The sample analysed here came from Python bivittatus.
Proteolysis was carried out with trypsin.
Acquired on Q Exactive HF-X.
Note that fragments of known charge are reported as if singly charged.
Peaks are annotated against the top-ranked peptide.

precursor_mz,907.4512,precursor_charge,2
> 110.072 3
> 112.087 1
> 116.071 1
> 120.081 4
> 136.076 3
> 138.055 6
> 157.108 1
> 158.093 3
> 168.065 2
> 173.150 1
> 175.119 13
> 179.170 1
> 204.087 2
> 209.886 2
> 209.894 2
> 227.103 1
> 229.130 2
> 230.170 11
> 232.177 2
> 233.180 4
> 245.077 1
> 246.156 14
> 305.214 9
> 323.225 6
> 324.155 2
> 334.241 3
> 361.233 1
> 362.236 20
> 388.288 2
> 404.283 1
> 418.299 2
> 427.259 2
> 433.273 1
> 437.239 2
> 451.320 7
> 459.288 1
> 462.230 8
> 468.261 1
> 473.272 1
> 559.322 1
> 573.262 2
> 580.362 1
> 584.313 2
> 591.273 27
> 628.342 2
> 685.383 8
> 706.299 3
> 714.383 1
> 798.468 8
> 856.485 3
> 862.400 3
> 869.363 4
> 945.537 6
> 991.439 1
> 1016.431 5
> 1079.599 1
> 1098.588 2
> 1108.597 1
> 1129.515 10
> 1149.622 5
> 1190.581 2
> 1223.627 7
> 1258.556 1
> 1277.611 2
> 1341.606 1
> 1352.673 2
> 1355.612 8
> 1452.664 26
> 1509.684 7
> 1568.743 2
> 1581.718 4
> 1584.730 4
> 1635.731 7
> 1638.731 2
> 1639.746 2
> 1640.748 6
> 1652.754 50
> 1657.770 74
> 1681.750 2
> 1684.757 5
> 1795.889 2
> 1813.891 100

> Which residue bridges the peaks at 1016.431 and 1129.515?
Taking the difference yields 113.084, in agreement with leucine or isoleucine (L/I), residue mass 113.084.

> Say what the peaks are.
112.087 (imm R-NH3), 120.081 (imm F), 136.076 (imm Y), 157.108 (y1-H2O), 158.093 (y1-NH3), 175.119 (y1), 229.130 (y2-NH3), 246.156 (y2), 305.214 (cleaved tag), 324.155 (PPE internal), 334.241 (a1), 362.236 (b1), 437.239 (PPEL internal), 459.288 (b2), 462.230 (y4), 573.262 (y5-H2O), 591.273 (y5), 685.383 (b4), 706.299 (y6), 798.468 (b5), 869.363 (y7), 945.537 (b6), 1016.431 (y8), 1108.597 (b7), 1129.515 (y9), 1223.627 (b8), 1258.556 (y10), 1352.673 (b9), 1355.612 (y11), 1452.664 (y12), 1568.743 (b11), 1813.891 (parent)

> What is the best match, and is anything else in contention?
[+304.2071]-GPPELFYDESEAR
Chance of being right: 99%
Other possibilities: none in contention